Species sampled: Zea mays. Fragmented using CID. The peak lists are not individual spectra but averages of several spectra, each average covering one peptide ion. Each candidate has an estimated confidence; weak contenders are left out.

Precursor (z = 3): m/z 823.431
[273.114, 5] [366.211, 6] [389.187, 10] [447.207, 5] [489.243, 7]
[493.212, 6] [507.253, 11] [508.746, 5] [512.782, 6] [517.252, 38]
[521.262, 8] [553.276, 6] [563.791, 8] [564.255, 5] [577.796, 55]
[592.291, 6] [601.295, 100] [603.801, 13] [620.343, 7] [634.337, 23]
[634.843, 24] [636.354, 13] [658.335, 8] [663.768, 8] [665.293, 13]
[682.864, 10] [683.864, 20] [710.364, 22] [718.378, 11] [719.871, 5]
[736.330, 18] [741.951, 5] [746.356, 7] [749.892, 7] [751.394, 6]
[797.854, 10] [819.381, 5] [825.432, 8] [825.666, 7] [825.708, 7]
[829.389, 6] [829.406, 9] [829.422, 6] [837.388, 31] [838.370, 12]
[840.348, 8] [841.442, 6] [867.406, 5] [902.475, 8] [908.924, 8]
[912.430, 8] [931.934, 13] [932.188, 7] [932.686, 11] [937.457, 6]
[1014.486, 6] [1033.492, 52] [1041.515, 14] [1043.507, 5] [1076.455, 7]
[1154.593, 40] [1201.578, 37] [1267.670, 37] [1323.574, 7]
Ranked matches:
* LMNTHLPYALLPAPVTATATGC(cam)R	confident, 99%
Chemical formula: C109H178N30O31S2
Theoretical neutral mass: 2467.2716 Da
Share of listed intensity explained: 64%
Bond coverage: 12 of 22
Residues whose order the peaks leave open: L1-L6, P7-Y8, P14-V15, T20-R23
What each peak is:
- 493.21: y4
- 508.75: y10-NH3^2+
- 517.25: y10^2+
- 521.26: b9^2+
- 564.26: y5
- 577.80: b10^2+
- 592.29: y12-H2O^2+
- 601.30: y12^2+
- 634.34: b11^2+
- 634.84: b11^2+ M+1
- 665.29: y6
- 682.86: b12^2+
- 710.36: b6
- 718.38: b13^2+
- 736.33: y7
- 749.89: y15^2+
- 819.38: y8-H2O
- 837.39: y8
- 902.48: b17^2+
- 1033.49: y10
- 1041.52: b9
- 1154.59: b10
- 1201.58: y12
- 1267.67: b11